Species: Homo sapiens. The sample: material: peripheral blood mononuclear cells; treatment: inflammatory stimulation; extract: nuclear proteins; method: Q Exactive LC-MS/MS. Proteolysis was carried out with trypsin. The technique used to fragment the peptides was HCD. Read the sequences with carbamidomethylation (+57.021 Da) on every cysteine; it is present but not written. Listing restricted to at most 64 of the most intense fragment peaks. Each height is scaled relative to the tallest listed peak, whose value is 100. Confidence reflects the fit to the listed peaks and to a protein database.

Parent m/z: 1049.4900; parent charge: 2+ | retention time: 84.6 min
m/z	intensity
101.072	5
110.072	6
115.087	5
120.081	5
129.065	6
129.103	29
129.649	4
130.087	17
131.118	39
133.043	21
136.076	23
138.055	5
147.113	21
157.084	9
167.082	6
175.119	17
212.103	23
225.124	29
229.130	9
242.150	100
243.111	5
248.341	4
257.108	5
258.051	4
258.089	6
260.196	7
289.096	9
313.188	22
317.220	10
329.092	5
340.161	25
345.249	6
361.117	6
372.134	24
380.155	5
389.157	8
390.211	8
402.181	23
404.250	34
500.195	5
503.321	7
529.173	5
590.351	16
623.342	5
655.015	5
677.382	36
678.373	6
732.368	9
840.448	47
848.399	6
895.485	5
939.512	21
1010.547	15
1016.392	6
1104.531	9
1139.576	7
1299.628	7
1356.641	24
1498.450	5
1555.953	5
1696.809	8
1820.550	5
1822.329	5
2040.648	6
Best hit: IQCPNQGCEAVYSSVSGLK selected as M+1
How sure: highly likely, 90%
Mods: only the fixed ones; Formula: C87H141N25O31S2; Theoretical neutral mass: 2095.9667 Da; Explained intensity: 70%; Protein match: Zinc finger protein 512 (ZNF512, Q96ME7); Protein positions: 406-424; Protein's organism: Homo sapiens; Stretches of unproven order: I1-Q2, P4-Q6
Marked peaks:
101.072	5	imm(Q)
110.072	6	n/a
115.087	5	n/a
120.081	5	n/a
129.065	6	n/a
129.103	29	y1-18
129.649	4	n/a
130.087	17	y1-17
131.118	39	n/a
133.043	21	imm(C(cam))
136.076	23	imm(Y)
138.055	5	n/a
147.113	21	y1
157.084	9	n/a
167.082	6	n/a
175.119	17	n/a
212.103	23	PN internal
225.124	29	b2-17
229.130	9	n/a
242.150	100	b2
243.111	5	NQ internal
248.341	4	n/a
257.108	5	n/a
258.051	4	n/a
258.089	6	CP internal
260.196	7	y2
289.096	9	QC internal
313.188	22	n/a
317.220	10	y3
329.092	5	n/a
340.161	25	PNQ internal
345.249	6	n/a
361.117	6	CEA internal
372.134	24	CPN internal
380.155	5	n/a
389.157	8	n/a
390.211	8	n/a
402.181	23	b3
404.250	34	y4
500.195	5	QCPN internal
503.321	7	y5
529.173	5	n/a
590.351	16	y6
623.342	5	n/a
655.015	5	n/a
677.382	36	y7
678.373	6	n/a
732.368	9	n/a
840.448	47	y8
848.399	6	y16(2+)
895.485	5	n/a
939.512	21	y9
1010.547	15	y10
1016.392	6	n/a
1104.531	9	n/a
1139.576	7	y11
1299.628	7	y12
1356.641	24	y13
1498.450	5	n/a
1555.953	5	n/a
1696.809	8	n/a
1820.550	5	n/a
1822.329	5	n/a
2040.648	6	n/a